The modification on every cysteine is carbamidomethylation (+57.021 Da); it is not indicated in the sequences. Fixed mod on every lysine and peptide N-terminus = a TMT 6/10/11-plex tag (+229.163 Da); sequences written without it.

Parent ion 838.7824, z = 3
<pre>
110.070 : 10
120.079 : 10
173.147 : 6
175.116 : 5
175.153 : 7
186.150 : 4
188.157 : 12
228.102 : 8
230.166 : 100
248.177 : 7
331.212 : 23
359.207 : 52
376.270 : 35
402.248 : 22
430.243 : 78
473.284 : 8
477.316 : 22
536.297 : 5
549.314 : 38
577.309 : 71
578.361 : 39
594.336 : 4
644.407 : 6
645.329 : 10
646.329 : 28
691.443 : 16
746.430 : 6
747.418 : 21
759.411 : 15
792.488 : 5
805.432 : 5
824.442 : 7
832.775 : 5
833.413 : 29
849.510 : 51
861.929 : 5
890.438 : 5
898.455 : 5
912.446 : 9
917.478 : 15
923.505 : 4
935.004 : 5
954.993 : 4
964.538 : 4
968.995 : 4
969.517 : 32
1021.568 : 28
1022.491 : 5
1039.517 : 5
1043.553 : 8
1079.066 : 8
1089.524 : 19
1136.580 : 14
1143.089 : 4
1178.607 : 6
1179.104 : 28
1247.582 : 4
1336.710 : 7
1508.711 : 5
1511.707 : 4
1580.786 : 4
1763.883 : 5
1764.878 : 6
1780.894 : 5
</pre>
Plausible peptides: {"EAFS[Dehydrated]LFDKDGDGTITTK": "leaning, 80%", "EAFSLFD[Dehydrated]KDGDGTITTK": "doubtful, 5%"}
Measured neutral mass: 2513.325 Da
Peak annotations (best match): y1 +K 376.270; y2 +T 477.316; y3 +T 578.361; y4 +I 691.443; y5 +T 792.488; y6 +G 849.510; y7 +D 964.538; y9 +DG 1136.580; y10^2+ +K 747.418; y13^2+ +LFD 935.004; y14^2+ +S[Dehydrated] 969.517; b1 +E 359.207; b2 +A 430.243; b3 +F 577.309; b4 +S[Dehydrated] 646.329; b5 +L 759.411; b11^2+ 833.413; b12^2+ +G 861.929; b13^2+ +T 912.446; b14^2+ +I 968.995; a1 331.212; a2 402.248; a3 549.314; prec-H2O^3+ 832.775; int(DK) 473.284; int(DKDG) 645.329; immonium F 120.079; tag ion 230.166

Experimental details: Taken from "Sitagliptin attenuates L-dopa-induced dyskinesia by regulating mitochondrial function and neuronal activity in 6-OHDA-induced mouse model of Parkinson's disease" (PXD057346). The material is from Mus musculus. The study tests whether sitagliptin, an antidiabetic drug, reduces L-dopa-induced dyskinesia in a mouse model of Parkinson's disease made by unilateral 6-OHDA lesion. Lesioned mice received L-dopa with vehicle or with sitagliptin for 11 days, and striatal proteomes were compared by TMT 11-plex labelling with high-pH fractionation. Conditions of this sample: run type: fraction series; material: striatum; mixed conditions: vehicle + L-dopa and sitagliptin + L-dopa; fraction: fraction 05. Digestion was done with trypsin. Instrument: Orbitrap Exploris 240; fragmentation: HCD.